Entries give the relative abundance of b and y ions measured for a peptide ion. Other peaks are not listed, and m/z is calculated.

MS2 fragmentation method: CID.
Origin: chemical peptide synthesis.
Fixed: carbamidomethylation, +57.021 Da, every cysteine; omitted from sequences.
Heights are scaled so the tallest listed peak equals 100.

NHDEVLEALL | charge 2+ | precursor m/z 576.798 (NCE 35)
245.186   4 = y2
252.109   1 = b2
298.127   1 = b5^2
316.223   7 = y3
367.136   1 = b3
419.190   3 = b7^2
445.266   28 = y4
454.709   30 = b8^2
511.251   100 = b9^2
519.777   14 = y9^2
558.350   27 = y5
595.247   2 = b5
657.418   1 = y6
708.331   5 = b6
786.461   1 = y7
837.374   6 = b7
901.488   1 = y8
908.411   22 = b8
1021.495   5 = b9
1038.547   1 = y9

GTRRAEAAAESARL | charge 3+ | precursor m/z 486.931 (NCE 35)
158.092   1 = b3^2
159.076   1 = b2
236.143   16 = b4^2
271.662   21 = b5^2
288.161   2 = y5^2
288.203   2 = y2
315.178   9 = b3
323.680   3 = y6^2
336.183   78 = b6^2
359.198   12 = y7^2
359.240   12 = y3
371.701   23 = b7^2
394.717   1 = y8^2
407.220   19 = b8^2
442.738   14 = b9^2
446.272   83 = y4
459.238   1 = y9^2
471.279   6 = b4
507.260   100 = b10^2
542.316   14 = b5
550.776   24 = b11^2
572.807   37 = y11^2
575.315   54 = y5
586.294   40 = b12^2
646.352   62 = y6
664.345   2 = b13^2
671.358   1 = b6
701.381   1 = y13^2
717.389   30 = y7
742.395   1 = b7
788.426   43 = y8
813.433   1 = b8
884.470   1 = b9
917.469   3 = y9
988.506   5 = y10
1100.544   1 = b11
1171.581   1 = b12

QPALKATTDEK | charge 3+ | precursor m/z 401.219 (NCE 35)
147.113   1 = y1
196.095   1 = y3^2
226.119   1 = b2
246.619   2 = y4^2
276.155   57 = y2
297.142   4 = y5^2
297.156   4 = b3
305.190   1 = b6^2
332.661   7 = y6^2
355.713   1 = b7^2
391.182   5 = y3
406.237   1 = b8^2
410.240   1 = b4
453.251   5 = y8^2
463.751   14 = b9^2
488.769   11 = y9^2
492.230   10 = y4
528.272   3 = b10^2
537.295   1 = y10^2
538.335   1 = b5
593.278   100 = y5
609.372   1 = b6
664.315   3 = y6

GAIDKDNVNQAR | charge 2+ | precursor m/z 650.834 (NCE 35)
242.150   3 = b3
246.156   5 = y2
300.653   1 = b6^2
351.188   1 = y6^2
357.177   9 = b4
374.215   7 = y3
407.209   1 = b8^2
408.702   1 = y7^2
464.230   7 = b9^2
472.749   58 = y8^2
485.272   4 = b5
488.258   38 = y4
528.259   1 = b10^2
530.263   26 = y9^2
563.778   1 = b11^2
587.326   54 = y5
600.299   20 = b6
701.369   55 = y6
714.342   5 = b7
813.410   10 = b8
816.396   100 = y7
927.453   6 = b9
944.491   20 = y8
1055.512   3 = b10
1059.518   26 = y9
1126.549   3 = b11
1172.602   1 = y10

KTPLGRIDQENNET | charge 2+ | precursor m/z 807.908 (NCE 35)
230.150   1 = b2
249.108   1 = y2
327.203   2 = b3
363.151   1 = y3
440.287   1 = b4
441.264   2 = b8^2
477.194   3 = y4
497.308   1 = b5
505.293   1 = b9^2
569.814   9 = b10^2
588.268   2 = y10^2
606.237   3 = y5
626.836   7 = b11^2
644.810   3 = y11^2
653.409   13 = b6
683.857   33 = b12^2
693.336   67 = y12^2
734.295   45 = y6
743.860   17 = y13^2
748.379   100 = b13^2
766.493   10 = b7
849.322   2 = y7
881.520   80 = b8
962.406   2 = y8
1009.579   14 = b9
1118.507   3 = y9
1138.621   19 = b10
1175.529   15 = y10
1252.664   5 = b11
1288.613   3 = y11
1366.707   1 = b12
1385.666   64 = y12
1486.713   8 = y13
1495.750   1 = b13

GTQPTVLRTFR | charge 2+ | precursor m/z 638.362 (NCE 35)
287.135   5 = b3
322.187   12 = y2
384.188   2 = b4
396.248   3 = y6^2
423.235   26 = y3
427.248   1 = b8^2
446.772   4 = y7^2
477.772   11 = b9^2
485.235   2 = b5
495.298   100 = y8^2
551.306   35 = b10^2
559.327   23 = y9^2
579.336   8 = y4
584.304   5 = b6
609.851   17 = y10^2
692.420   10 = y5
697.388   1 = b7
791.489   4 = y6
853.489   13 = b8
892.536   4 = y7
954.537   13 = b9
989.589   33 = y8
1101.605   46 = b10

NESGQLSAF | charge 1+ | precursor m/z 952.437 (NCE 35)
324.155   1 = y3
331.125   2 = b3
388.146   1 = b4
437.239   3 = y4
516.205   19 = b5
565.298   4 = y5
622.320   10 = y6
629.289   62 = b6
709.352   24 = y7
716.321   45 = b7
787.358   100 = b8
838.394   6 = y8

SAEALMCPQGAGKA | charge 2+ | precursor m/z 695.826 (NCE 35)
218.150   2 = y2
275.171   23 = y3
288.119   6 = b3
346.208   6 = y4
359.156   14 = b4
394.690   1 = y8^2
403.230   30 = y5
460.210   1 = y9^2
472.240   35 = b5
516.752   2 = y10^2
531.289   3 = y6
552.270   7 = y11^2
603.281   67 = b6
616.792   20 = y12^2
628.341   63 = y7
651.302   6 = b13^2
652.310   4 = y13^2
763.311   44 = b7
788.372   100 = y8
860.364   1 = b8
919.412   92 = y9
988.423   28 = b9
1032.496   25 = y10
1045.444   7 = b10
1103.534   12 = y11
1116.481   51 = b11
1173.503   11 = b12
1232.576   1 = y12

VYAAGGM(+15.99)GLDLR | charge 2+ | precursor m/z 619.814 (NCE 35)
175.119   1 = y1
263.139   34 = b2
288.203   14 = y2
334.176   41 = b3
360.689   1 = y6^2
389.200   1 = y7^2
403.230   25 = y3
405.213   17 = b4
417.711   7 = y8^2
453.229   9 = y9^2
462.235   9 = b5
488.748   79 = y10^2
516.314   4 = y4
519.256   5 = b6
570.279   19 = y11^2
573.336   23 = y5
666.292   11 = b7
720.371   10 = y6
723.313   2 = b8
777.392   27 = y7
834.414   100 = y8
836.397   18 = b9
905.451   61 = y9
951.424   15 = b10
976.488   74 = y10
1064.508   9 = b11
1139.551   1 = y11

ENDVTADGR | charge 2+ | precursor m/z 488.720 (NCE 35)
175.119   20 = y1
232.140   14 = y2
244.093   15 = b2
260.130   3 = y5^2
309.664   7 = y6^2
347.167   20 = y3
359.120   10 = b3
367.177   10 = y7^2
418.204   29 = y4
424.199   24 = y8^2
458.188   40 = b4
519.252   100 = y5
559.236   26 = b5
618.321   30 = y6
630.273   18 = b6
733.348   13 = y7
745.300   4 = b7
802.321   7 = b8
847.390   2 = y8

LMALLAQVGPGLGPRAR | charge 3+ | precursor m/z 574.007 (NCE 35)
175.119   2 = y1
245.132   8 = b2
246.156   1 = y2
250.159   1 = y4^2
278.669   2 = y5^2
316.169   7 = b3
335.211   2 = y6^2
402.257   3 = y3
412.248   20 = y8^2
429.253   8 = b4
440.759   43 = y9^2
490.293   15 = y10^2
499.310   3 = y4
542.337   17 = b5
554.323   44 = y11^2
556.331   28 = y5
589.841   53 = y12^2
613.374   6 = b6
646.383   50 = y13^2
669.415   2 = y6
702.925   14 = y14^2
726.437   2 = y7
738.444   100 = y15^2
741.433   7 = b7
773.450   7 = b16^2
803.964   21 = y16^2
823.490   1 = y8
840.501   12 = b8
880.511   1 = y9
897.523   4 = b9
979.580   1 = y10
994.575   1 = b10
1164.681   1 = b12
1221.702   1 = b13

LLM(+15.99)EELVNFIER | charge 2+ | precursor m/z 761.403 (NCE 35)
227.175   1 = b2
304.162   14 = y2
374.211   4 = b3
389.216   1 = y6^2
417.246   18 = y3
503.253   6 = b4
510.280   1 = y8^2
564.314   27 = y4
632.296   21 = b5
648.319   62 = y10^2
678.357   100 = y5
704.861   10 = y11^2
745.380   33 = b6
777.425   70 = y6
844.448   44 = b7
890.509   46 = y7
958.491   11 = b8
1019.552   22 = y8
1105.560   12 = b9
1148.595   26 = y9
1218.644   12 = b10
1295.630   10 = y10
1347.687   7 = b11
1408.714   1 = y11

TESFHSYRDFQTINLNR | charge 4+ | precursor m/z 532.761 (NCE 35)
175.119   1 = y1
201.627   1 = y3^2
231.098   4 = b2
258.648   4 = y4^2
289.162   4 = y2
301.632   1 = b5^2
315.190   2 = y5^2
318.130   1 = b3
345.148   1 = b6^2
365.714   1 = y6^2
375.165   1 = b9^3
402.246   8 = y3
424.188   2 = b10^3
426.230   1 = y10^3
426.680   1 = b7^2
429.743   1 = y7^2
465.198   1 = b4
466.874   8 = b11^3
480.585   1 = y11^3
500.557   28 = b12^3
503.277   1 = y8^2
504.730   2 = b8^2
516.289   100 = y4
555.281   1 = y13^3
560.791   1 = y9^2
562.244   1 = b9^2
576.266   4 = b14^3
602.257   1 = b5
604.304   1 = y14^3
613.960   3 = b15^3
629.373   4 = y5
638.841   1 = y10^2
676.329   3 = y16^3
699.807   15 = b11^2
720.373   1 = y11^2
730.421   3 = y6
750.331   85 = b12^2
763.889   2 = y12^2
806.873   8 = b13^2
832.419   1 = y13^2
852.352   1 = b7
863.895   3 = b14^2
920.437   1 = b15^2
949.469   1 = y15^2
1005.548   1 = y8
1120.575   1 = y9
1123.480   1 = b9
1270.549   1 = b10

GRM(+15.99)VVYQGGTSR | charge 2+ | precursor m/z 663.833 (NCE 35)
214.130   17 = b2
262.151   6 = y2
303.154   8 = y6^2
361.165   6 = b3
363.199   9 = y3
420.220   14 = y4
434.220   12 = y8^2
460.234   15 = b4
477.242   42 = y5
533.261   17 = b10^2
557.271   10 = y10^2
559.302   31 = b5
605.300   69 = y6
635.322   41 = y11^2
722.365   14 = b6
768.363   100 = y7
850.424   27 = b7
867.432   59 = y8
907.445   16 = b8
964.467   14 = b9
966.500   44 = y9
1065.515   12 = b10
1113.536   49 = y10
1152.547   28 = b11